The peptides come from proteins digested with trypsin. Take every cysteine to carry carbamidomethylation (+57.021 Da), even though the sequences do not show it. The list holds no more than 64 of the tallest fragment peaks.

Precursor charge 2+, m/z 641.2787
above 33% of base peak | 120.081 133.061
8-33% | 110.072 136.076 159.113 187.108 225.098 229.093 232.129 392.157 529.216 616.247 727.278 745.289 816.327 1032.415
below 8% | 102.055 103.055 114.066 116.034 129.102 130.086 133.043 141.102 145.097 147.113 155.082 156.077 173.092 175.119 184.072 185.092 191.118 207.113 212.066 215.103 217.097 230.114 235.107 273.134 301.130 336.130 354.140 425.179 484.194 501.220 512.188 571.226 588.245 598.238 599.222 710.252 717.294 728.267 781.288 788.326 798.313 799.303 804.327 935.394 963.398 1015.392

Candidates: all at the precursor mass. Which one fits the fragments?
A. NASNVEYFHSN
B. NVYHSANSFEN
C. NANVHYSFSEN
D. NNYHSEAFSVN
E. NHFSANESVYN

Which one? D, NNYHSEAFSVN. Count of matched b and y ions: 1 for A, 1 for B, 1 for C, 9 for D and 1 for E.

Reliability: confident
Fragment ions: 102.055 is immonium E; 110.072 is immonium H; 116.034 is y1-NH3; 120.081 is immonium F; 133.061 is y1; 136.076 is immonium Y; 159.113 is internal SV-CO; 187.108 is internal SV; 207.113 is internal FS-CO; 212.066 is b2-NH3; 215.103 is y2-NH3; 217.097 is internal FS-H2O; 225.098 is internal HS; 229.093 is b2; 232.129 is y2; 235.107 is internal FS; 273.134 is internal YH-CO; 301.130 is internal YH; 336.130 is internal HSE-H2O; 354.140 is internal HSE; 392.157 is b3; 425.179 is internal HSEA; 501.220 is a4; 512.188 is b4-NH3; 529.216 is b4; 598.238 is b5-H2O; 599.222 is b5-NH3; 616.247 is b5; 717.294 is a6; 727.278 is b6-H2O; 728.267 is b6-NH3; 745.289 is b6; 788.326 is a7; 798.313 is b7-H2O; 799.303 is b7-NH3; 816.327 is b7; 935.394 is a8; 963.398 is b8; 1032.415 is b9-H2O